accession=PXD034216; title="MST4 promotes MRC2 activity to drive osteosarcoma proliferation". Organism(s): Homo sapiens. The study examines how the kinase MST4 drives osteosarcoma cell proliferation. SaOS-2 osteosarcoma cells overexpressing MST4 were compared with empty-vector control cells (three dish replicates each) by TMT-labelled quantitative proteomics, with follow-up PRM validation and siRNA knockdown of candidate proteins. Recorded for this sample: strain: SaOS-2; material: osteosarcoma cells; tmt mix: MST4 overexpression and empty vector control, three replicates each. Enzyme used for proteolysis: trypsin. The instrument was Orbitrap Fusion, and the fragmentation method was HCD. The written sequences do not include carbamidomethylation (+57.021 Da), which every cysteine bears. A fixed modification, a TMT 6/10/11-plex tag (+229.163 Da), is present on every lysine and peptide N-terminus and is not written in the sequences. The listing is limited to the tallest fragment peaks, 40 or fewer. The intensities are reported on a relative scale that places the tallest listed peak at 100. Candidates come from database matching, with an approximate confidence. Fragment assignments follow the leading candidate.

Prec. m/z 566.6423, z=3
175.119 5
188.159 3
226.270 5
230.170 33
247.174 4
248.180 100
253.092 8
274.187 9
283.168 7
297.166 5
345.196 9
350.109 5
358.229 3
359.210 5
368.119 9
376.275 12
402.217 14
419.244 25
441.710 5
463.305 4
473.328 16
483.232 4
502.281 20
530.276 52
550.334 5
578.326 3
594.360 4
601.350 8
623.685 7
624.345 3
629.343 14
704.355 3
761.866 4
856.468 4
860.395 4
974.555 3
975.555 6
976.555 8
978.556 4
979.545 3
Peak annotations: 376.275 y1 +K | 473.328 y2 +P | 358.229 y4^2+ +EL | 359.210 b1 +E | 297.166 b3^2+ +PH | 441.710 b6^2+ +SSD | 483.232 b7-H2O^2+ | 230.170 tag ion
Ranking:
- EPHSSDTELPK, probability 0.90
Chemical formula: C68[13C]8H122N16[15N]2O25
Monoisotopic mass: 1696.9038 Da
Share of listed intensity explained: 19%
From protein: Heat shock 70 kDa protein 13 (HSPA13, P48723)
Protein positions: 320-330
Neutral mass: 1696.905 Da
Stretches of unproven order: P2-H3, S4-D6, E8-L9